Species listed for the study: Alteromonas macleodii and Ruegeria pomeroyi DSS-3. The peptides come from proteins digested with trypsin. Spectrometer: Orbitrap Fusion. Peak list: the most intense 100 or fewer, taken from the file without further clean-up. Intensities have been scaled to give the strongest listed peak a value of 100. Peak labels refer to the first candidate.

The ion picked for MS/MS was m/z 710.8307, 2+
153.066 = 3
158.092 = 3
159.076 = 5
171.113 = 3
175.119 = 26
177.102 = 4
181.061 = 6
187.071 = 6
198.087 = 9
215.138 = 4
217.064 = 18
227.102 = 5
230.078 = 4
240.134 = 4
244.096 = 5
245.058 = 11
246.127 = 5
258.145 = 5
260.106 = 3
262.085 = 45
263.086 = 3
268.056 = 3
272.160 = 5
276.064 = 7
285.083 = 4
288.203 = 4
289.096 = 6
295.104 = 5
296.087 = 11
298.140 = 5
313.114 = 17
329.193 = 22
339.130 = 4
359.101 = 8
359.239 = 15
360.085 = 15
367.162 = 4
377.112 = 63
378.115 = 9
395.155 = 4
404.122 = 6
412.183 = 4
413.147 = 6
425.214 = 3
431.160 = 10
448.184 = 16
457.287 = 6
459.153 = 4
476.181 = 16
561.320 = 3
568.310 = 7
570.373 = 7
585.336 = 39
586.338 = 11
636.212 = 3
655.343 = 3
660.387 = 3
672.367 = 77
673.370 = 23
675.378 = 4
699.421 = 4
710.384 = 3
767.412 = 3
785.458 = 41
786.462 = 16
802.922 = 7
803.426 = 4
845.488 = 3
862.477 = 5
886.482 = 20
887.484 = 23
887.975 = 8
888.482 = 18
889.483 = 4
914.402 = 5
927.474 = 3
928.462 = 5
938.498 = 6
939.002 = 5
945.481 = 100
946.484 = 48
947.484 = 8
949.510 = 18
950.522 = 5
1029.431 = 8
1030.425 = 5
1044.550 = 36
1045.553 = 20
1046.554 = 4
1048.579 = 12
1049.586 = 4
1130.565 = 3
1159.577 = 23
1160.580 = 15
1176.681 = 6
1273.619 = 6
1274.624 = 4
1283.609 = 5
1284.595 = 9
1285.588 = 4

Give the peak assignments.
y1-NH3: 158.092
y1: 175.119
b2-CH4SO: 198.087
int. PE: 227.102
int. ND: 230.078
b2-NH3: 245.058
int. VC(cam): 260.106
b2: 262.085
b2 M+1: 263.086
y2: 288.203
int. PEA: 298.140
b3-CH4SO: 313.114
b3-H2O: 359.101
y3: 359.239
b3-NH3: 360.085
b3: 377.112
b3 M+1: 378.115
b4-CH4SO: 412.183
a4: 448.184
b4-NH3: 459.153
b4: 476.181
y5-NH3: 568.310
y5: 585.336
y5 M+1: 586.338
b5: 636.212
y6-NH3: 655.343
y6: 672.367
y6 M+1: 673.370
y7: 785.458
y7 M+1: 786.462
y8-H2O: 927.474
y8-NH3: 928.462
y8: 945.481
y8 M+1: 946.484
y8 M+2: 947.484
y9: 1044.550
y9 M+1: 1045.553
y9 M+2: 1046.554
y10: 1159.577
y10 M+1: 1160.580
y11: 1273.619
y11 M+1: 1274.624

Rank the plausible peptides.
M(ox)NDVC(cam)ISPEALR - 99%
Probably mixed in: SGLTGLADNQKVSYELKPGR [z=3] - b3 258.145, y3 329.193, y4 457.287, y5 570.373, y7 862.477, y8 949.510, y9 1048.579